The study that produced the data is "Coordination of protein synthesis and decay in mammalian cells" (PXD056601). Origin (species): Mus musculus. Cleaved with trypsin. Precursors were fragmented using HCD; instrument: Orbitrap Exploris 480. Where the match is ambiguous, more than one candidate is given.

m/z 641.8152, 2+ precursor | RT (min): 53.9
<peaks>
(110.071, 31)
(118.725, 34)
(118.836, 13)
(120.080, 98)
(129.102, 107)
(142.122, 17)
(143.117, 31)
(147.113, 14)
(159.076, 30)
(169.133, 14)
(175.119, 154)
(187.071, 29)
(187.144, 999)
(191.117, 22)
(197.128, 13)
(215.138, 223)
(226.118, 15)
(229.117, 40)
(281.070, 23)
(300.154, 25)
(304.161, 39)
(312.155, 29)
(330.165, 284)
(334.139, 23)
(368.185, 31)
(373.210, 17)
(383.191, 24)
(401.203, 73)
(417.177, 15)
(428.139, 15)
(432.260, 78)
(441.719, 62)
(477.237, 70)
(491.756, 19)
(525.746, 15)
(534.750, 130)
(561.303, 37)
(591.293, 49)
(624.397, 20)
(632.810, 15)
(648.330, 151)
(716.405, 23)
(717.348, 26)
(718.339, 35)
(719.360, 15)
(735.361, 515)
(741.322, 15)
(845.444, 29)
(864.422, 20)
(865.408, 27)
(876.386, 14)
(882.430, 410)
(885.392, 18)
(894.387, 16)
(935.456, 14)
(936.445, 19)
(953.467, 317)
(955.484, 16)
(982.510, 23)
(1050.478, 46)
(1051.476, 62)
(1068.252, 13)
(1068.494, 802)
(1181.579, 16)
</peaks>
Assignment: TLDAFSSEKER - very high
Modified residues: none; Formula: C54H87N15O21; Theoretical neutral mass: 1281.6201 Da; Precursor mass error: -3.3 ppm; Intensity explained: 90%; Bond coverage: 10 of 10; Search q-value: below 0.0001; Organism: Mus musculus; Stretches of unproven order: none
Peak annotations: 175.119 = y1, 304.161 = y2, 432.260 = y3, 561.303 = y4, 648.330 = y5, 735.361 = y6, 368.185 = y6++, 882.430 = y7, 441.719 = y7++, 953.467 = y8, 477.237 = y8++, 1068.494 = y9, 534.750 = y9++, 1181.579 = y10, 591.293 = y10++, 215.138 = b2, 330.165 = b3, 401.203 = b4, 717.348 = y6-H2O, 718.339 = y6-NH3, 864.422 = y7-H2O, 865.408 = y7-NH3, 935.456 = y8-H2O, 936.445 = y8-NH3, 1050.478 = y9-H2O, 1051.476 = y9-NH3, 525.746 = y9-H2O++, 197.128 = b2-H2O, 312.155 = b3-H2O, 383.191 = b4-H2O, 187.144 = a2, 373.210 = a4, 632.810 = precursor-H2O++, 159.076 = DA-CO internal, 187.071 = DA internal, 229.117 = LD internal, 300.154 = LDA internal, 334.139 = DAF internal, 120.080 = immonium F